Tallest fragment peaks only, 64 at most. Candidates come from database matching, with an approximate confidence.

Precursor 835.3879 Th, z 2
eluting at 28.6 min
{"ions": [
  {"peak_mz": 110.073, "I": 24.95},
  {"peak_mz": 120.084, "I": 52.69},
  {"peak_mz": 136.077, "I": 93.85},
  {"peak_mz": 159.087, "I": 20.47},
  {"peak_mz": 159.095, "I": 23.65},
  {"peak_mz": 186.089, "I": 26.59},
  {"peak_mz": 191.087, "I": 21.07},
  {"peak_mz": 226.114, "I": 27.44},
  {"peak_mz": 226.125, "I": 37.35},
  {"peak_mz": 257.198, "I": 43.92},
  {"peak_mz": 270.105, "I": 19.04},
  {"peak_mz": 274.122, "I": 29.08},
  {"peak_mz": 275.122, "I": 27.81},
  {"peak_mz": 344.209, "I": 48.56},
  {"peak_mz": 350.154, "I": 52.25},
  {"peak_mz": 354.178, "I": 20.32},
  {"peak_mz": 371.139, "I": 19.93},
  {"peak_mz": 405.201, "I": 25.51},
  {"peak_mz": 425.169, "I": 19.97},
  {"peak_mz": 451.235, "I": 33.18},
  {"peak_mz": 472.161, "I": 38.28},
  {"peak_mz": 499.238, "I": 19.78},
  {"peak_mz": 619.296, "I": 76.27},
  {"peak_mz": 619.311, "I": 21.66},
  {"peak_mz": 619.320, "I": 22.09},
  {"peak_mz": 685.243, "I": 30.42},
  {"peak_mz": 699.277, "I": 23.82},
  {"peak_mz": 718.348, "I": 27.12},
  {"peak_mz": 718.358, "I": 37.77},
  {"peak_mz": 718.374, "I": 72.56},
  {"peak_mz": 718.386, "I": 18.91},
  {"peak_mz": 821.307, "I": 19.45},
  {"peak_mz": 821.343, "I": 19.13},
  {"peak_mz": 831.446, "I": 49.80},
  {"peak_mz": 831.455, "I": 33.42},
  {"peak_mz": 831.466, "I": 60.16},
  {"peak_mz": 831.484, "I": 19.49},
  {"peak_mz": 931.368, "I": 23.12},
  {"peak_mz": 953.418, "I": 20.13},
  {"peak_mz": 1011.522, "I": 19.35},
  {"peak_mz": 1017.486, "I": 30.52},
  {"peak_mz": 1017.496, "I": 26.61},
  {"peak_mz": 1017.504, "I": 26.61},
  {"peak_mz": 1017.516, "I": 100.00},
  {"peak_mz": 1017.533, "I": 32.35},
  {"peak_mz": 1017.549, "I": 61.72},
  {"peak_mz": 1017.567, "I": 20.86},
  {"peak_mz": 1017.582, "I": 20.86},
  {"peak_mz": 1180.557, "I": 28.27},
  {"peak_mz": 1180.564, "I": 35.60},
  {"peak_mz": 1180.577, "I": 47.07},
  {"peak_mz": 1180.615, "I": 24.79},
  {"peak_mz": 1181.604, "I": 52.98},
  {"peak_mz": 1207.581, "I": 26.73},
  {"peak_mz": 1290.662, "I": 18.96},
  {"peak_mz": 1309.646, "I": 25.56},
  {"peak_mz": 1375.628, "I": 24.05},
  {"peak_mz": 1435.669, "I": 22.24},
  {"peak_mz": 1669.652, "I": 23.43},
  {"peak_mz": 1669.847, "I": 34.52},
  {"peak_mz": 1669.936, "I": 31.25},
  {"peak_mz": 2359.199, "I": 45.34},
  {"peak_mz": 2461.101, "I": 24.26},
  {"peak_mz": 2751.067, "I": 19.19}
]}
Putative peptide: SDGTEYWIVRNSWG
How sure: 0.99
Modified residues: none
Chemical formula: C75H104N20O24
Calculated monoisotopic mass: 1668.7532 Da
Mass error: +4.8 ppm
Explained intensity: 21%
Bond coverage: 7 of 13
From protein: Cathepsin Z (CTSZ, Q9UBR2)
Location: 251-264
Species: Homo sapiens
Precursor neutral mass: 1668.761 Da
Residues the ladder does not order: S1-T4, N11-G14
Explained peaks: 136.077 = imm(Y) | 472.161 = b5-H2O | 619.296 = y5 | 718.358 = y6 | 821.307 = b7-H2O | 831.446 = y7 | 1017.533 = y8 | 1180.577 = y9 | 1207.581 = b10 | 1309.646 = y10

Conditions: Sample origin: Homo sapiens. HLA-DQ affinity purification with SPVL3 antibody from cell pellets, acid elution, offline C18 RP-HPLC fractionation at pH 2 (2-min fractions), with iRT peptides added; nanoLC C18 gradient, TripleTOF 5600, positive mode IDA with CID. No protease digestion was performed before the peptides were measured. Data were collected on TripleTOF 5600.